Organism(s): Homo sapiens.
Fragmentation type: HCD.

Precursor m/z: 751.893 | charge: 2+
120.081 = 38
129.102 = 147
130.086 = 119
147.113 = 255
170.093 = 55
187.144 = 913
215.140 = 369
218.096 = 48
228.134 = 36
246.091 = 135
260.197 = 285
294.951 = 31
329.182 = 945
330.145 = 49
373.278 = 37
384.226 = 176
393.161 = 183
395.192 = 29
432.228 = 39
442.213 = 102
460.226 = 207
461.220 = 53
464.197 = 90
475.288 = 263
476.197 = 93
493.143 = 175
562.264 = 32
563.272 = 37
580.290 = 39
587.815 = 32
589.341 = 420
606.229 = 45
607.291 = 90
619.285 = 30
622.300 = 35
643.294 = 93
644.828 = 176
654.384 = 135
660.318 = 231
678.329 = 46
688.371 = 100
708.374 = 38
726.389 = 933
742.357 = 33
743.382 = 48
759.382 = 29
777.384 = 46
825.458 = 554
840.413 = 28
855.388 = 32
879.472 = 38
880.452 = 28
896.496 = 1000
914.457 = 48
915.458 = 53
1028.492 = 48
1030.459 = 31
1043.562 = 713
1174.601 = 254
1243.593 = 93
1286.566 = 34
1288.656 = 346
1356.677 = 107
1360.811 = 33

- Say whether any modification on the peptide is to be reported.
  Nope.

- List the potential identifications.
  TINMFAVHNSQLK
Est. probability: 99%
Competing matches: -

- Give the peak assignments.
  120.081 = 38 immonium F
129.102 = 147 y1-H2O+
130.086 = 119 y1-NH3+
147.113 = 255 y1+
170.093 = 55 n/a
187.144 = 913 a2+
215.140 = 369 b2+
218.096 = 48 internal NM-CO
228.134 = 36 internal IN
246.091 = 135 internal NM
260.197 = 285 y2+
294.951 = 31 n/a
329.182 = 945 b3+
330.145 = 49 n/a
373.278 = 37 n/a
384.226 = 176 n/a
393.161 = 183 internal NMF
395.192 = 29 n/a
432.228 = 39 a4+
442.213 = 102 b4-H2O+
460.226 = 207 b4+
461.220 = 53 n/a
464.197 = 90 internal NMFA
475.288 = 263 y4+
476.197 = 93 n/a
493.143 = 175 n/a
562.264 = 32 n/a
563.272 = 37 n/a
580.290 = 39 n/a
587.815 = 32 n/a
589.341 = 420 n/a
606.229 = 45 n/a
607.291 = 90 b5+
619.285 = 30 n/a
622.300 = 35 b11++
643.294 = 93 n/a
644.828 = 176 y11++
654.384 = 135 n/a
660.318 = 231 b6-H2O+
678.329 = 46 b6+
688.371 = 100 n/a
708.374 = 38 y6-H2O+
726.389 = 933 y6+
742.357 = 33 n/a
743.382 = 48 parent-NH3++
759.382 = 29 b7-H2O+
777.384 = 46 n/a
825.458 = 554 y7+
840.413 = 28 n/a
855.388 = 32 n/a
879.472 = 38 y8-NH3+
880.452 = 28 n/a
896.496 = 1000 y8+
914.457 = 48 b8+
915.458 = 53 b8+ 13C
1028.492 = 48 b9+
1030.459 = 31 n/a
1043.562 = 713 y9+
1174.601 = 254 y10+
1243.593 = 93 b11+
1286.566 = 34 n/a
1288.656 = 346 y11+
1356.677 = 107 b12+
1360.811 = 33 n/a

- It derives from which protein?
  Telomerase-binding protein EST1A (SMG6, Q86US8), residues 944 to 956.